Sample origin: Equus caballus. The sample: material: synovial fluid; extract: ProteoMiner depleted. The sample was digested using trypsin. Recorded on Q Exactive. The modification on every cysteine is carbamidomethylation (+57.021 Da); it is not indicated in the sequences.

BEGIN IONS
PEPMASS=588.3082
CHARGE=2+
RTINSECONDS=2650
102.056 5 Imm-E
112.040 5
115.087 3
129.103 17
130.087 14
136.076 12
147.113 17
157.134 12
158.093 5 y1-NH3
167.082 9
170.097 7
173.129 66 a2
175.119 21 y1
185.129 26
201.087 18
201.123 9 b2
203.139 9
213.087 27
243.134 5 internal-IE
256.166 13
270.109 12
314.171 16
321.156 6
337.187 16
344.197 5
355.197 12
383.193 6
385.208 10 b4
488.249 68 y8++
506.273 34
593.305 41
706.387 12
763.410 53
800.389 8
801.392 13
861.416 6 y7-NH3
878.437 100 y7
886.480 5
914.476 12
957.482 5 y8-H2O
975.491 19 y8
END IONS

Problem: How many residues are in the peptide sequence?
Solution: 10 amino acid residues.

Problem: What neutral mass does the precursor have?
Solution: Subtract 1.00728 from the m/z and multiply the result by 2: 1174.602 Da.

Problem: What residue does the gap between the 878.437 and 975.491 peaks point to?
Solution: The difference is 97.054, which corresponds to proline (P), residue mass 97.053.

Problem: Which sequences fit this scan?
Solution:
1) TVPSIETWSR	0.99